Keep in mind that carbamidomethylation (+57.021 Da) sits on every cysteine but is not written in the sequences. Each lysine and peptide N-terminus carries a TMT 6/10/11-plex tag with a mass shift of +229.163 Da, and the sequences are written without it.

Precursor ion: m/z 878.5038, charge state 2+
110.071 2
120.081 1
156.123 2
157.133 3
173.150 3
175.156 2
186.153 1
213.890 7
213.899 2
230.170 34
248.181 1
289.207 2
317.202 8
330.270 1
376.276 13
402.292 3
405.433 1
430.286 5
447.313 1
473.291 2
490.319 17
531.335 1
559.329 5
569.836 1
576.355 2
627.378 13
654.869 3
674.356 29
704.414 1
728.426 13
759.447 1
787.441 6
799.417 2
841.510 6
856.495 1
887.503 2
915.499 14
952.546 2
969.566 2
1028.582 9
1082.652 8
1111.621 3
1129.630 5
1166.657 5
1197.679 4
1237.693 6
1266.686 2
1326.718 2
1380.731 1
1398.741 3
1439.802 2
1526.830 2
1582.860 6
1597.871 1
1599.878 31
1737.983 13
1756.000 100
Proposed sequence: SLEDLQLTHNK, secure
Precursor mass error: -0.1 ppm
Share of listed intensity explained: 75%
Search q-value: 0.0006
Protein match: Lumican (LUM, P51884)
Position in protein: 138-148
Protein's organism: Homo sapiens
Order taken from the database: none
Peaks accounted for: 1756.000 prec; 230.170 intact tag; 674.356 b4; 490.319 y2; 915.499 b6; 728.426 y4; 627.378 y3; 376.276 y1; 1028.582 b7; 1082.652 y7; 317.202 b1; 841.510 y5; 787.441 b5; 559.329 b3; 1129.630 b8; 430.286 b2; 1197.679 y8; 402.292 a2; 1111.621 b8-H2O; 1266.686 b9; 969.566 y6; 110.071 Imm-H; 1439.802 y10; 289.207 a1; 473.291 y2-NH3; 1326.718 y9; 952.546 y6-NH3; 887.503 a6; 1380.731 b10; 531.335 a3; 759.447 a5

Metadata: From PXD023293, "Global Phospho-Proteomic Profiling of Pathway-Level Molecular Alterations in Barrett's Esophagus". The biological material was derived from Homo sapiens. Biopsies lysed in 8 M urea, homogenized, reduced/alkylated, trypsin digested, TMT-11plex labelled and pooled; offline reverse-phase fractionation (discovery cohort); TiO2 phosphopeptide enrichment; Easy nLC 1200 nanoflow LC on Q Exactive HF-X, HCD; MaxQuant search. Digestion protease: trypsin. Source instrument: Q Exactive HF-X. Note that fragments of known charge are reported as if singly charged.